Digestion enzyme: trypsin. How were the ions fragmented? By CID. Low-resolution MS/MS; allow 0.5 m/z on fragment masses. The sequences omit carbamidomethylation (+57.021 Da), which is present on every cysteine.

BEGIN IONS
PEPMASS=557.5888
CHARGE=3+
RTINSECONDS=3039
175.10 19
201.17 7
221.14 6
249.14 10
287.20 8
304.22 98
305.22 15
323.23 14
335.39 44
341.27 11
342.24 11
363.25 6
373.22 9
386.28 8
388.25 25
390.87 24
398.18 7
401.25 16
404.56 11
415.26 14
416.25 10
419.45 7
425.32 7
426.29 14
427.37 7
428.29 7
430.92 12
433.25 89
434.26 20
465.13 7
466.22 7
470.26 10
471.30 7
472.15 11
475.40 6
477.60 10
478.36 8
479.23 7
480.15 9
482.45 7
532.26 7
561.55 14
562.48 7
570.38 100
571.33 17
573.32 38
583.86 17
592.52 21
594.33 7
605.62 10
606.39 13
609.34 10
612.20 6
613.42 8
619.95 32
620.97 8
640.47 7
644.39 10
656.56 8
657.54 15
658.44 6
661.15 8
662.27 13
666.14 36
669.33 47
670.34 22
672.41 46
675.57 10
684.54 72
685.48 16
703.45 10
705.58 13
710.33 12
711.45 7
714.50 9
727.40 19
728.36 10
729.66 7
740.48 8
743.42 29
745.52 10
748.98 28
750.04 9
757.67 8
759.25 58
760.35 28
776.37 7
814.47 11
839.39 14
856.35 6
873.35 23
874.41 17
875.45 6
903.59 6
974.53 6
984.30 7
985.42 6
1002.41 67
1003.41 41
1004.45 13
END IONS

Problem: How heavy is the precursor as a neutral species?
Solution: Multiplying (m/z − 1.00728) by 3 gives a neutral mass of 1669.745 Da.

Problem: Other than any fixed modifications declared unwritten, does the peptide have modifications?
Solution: Yes, record cyclisation to pyroglutamate on the N-terminus.

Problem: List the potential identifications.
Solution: (pyro)-QAGTFRDNEHVEER
ID confidence: 99%
Lower-ranked matches: none

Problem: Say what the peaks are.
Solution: 175.10: y1; 304.22: y2; 335.39: y5(2+); 433.25: y3; 434.26: y3 13C; 532.26: y4; 570.38: b10(2+); 592.52: y9(2+); 619.95: b11(2+); 644.39: b6; 666.14: y10(2+); 669.33: y5; 670.34: y5 13C; 684.54: b12(2+); 748.98: b13(2+); 759.25: b7; 760.35: b7 13C; 856.35: b8-NH3; 873.35: b8; 874.41: b8 13C; 1002.41: b9; 1003.41: b9 13C

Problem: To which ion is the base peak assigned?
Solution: The ion at m/z 570.38 is b10(2+), corresponding to the first 10 residues (QAGTFRDNEH), charge 2+.

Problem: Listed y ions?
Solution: y1, y2, y3, y4, y5, y9 and y10.

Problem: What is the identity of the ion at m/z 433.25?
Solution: The ion y3 gives the peak at m/z 433.25; it corresponds to the last 3 residues (EER), charge 1+.

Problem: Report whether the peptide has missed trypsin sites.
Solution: 1, namely after R6.